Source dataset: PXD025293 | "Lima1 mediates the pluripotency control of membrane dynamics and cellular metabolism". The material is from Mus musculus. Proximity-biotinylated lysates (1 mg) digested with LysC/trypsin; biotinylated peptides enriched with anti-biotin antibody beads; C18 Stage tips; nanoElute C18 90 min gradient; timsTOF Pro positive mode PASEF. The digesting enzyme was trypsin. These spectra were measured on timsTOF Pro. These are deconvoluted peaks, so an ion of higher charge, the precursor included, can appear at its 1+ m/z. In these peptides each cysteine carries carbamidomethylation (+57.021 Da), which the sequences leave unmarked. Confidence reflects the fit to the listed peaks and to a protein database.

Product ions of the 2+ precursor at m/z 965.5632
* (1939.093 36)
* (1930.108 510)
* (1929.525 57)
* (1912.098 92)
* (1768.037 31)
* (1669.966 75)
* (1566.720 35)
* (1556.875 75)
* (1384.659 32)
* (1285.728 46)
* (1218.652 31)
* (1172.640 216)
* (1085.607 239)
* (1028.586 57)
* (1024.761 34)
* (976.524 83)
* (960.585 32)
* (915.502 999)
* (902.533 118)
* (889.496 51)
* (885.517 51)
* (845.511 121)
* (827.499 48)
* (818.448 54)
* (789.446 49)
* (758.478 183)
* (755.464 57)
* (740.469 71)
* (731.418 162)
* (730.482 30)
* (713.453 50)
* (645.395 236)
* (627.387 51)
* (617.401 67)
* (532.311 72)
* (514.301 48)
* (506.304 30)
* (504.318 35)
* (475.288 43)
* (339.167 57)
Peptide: FLLTGLLSGLPSPQFAIR
Confidence: 99%
PTMs: none; Molecular formula: C92H148N22O23; Theoretical neutral mass: 1929.1088 Da; Cleavages seen: 12 of 17; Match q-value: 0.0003; Protein match: WD repeat-containing protein 11 (Wdr11, Q8K1X1); Residues: 453-470; Measured neutral mass: 1929.112 Da; Order not fixed by the main ion series: F1-L2, P13-Q14, F15-R18
Explained peaks: 506.304 = y4 | 731.418 = y6 | 818.448 = y7 | 915.502 = y8 | 1028.586 = y9 | 1085.607 = y10 | 1172.640 = y11 | 1285.728 = y12 | 1556.875 = y15 | 1669.966 = y16 | 475.288 = b4 | 532.311 = b5 | 645.395 = b6 | 758.478 = b7 | 845.511 = b8 | 902.533 = b9 | 514.301 = b5-H2O | 627.387 = b6-H2O | 740.469 = b7-H2O | 827.499 = b8-H2O | 504.318 = a5 | 617.401 = a6 | 730.482 = a7 | 1930.108 = precursor